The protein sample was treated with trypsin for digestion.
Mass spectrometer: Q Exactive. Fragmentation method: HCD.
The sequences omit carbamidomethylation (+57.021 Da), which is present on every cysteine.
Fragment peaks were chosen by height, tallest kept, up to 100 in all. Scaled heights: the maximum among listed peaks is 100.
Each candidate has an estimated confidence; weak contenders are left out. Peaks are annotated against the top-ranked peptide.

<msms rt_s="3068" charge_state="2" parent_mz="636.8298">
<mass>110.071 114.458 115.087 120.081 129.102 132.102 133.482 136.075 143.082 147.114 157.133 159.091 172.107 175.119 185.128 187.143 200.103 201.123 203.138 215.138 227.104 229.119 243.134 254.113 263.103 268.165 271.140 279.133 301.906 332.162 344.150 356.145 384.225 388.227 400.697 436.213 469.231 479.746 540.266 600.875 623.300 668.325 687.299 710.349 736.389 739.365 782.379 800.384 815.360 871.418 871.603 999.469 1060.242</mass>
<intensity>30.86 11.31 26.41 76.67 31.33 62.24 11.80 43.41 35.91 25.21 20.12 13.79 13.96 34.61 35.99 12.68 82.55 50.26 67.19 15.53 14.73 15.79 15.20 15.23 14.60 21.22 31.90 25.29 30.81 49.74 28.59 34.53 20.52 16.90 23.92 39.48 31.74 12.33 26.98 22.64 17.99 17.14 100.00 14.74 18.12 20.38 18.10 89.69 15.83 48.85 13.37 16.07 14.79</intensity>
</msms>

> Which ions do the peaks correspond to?
y1 +L at 132.102 | y2 +A at 203.138 | b2 +LA at 185.128 | b3 +M(ox) at 332.162 | b6 +PEE at 687.299 | b7 +I at 800.384 | b8 +A at 871.418 | b9 +Q at 999.469 | y4-H2O at 384.225 | b3-CH4SO at 268.165 | b6-CH4SO at 623.300 | b7-CH4SO at 736.389 | b7-H2O at 782.379 | a2 at 157.133 | internal AQA at 271.140 | internal PEE at 356.145 | internal PEEI at 469.231 | internal PEEIA at 540.266 | internal PEEIAQ at 668.325

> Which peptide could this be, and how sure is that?
LAM(ox)PEEIAQAAL (99%)

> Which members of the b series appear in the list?
b2, b3, b6, b7, b8 and b9.